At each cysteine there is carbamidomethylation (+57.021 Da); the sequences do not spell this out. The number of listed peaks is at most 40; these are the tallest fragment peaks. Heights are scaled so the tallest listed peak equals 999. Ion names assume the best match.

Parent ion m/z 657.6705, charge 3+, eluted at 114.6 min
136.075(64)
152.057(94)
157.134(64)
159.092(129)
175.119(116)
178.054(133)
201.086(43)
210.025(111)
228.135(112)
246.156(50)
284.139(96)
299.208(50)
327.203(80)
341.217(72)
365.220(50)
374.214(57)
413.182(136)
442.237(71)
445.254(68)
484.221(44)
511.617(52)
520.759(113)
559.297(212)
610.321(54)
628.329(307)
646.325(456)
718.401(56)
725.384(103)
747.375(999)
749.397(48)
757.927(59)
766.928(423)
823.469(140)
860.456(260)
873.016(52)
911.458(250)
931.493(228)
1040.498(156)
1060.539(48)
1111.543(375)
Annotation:
y1 +R 175.119
y2 +A 246.156
y3 +Q 374.214
y4 +A 445.254
y5 +N 559.297
y6 +S 646.325
y7 +T 747.375
y8 +I 860.456
y9 +A 931.493
y10 +E 1060.539
b3 +KAV 299.208
b6 +EAE 628.329
b7 +P 725.384
b8 +W 911.458
b9 +E 1040.498
b9^2 520.759
b10 +A 1111.543
b6-H2O 610.321
internal-EA 201.086
internal-PW 284.139
internal-EPW 413.182
internal-AEPW 484.221
imm. W 159.092
Best candidate: KAVEAEPWEAITSNAQAR [very strong]
Modifications: none; Theoretical neutral mass: 1969.9858 Da; Bonds covered: 13 of 17; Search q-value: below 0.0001; Order taken from the database: K1-V3, E4-E6

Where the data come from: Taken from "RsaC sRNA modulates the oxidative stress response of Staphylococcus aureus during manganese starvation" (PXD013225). The sample was prepared from Staphylococcus aureus. Sample conditions: material: cytoplasmic proteins; method: label-free nanoLC-MS/MS. Protease used: trypsin.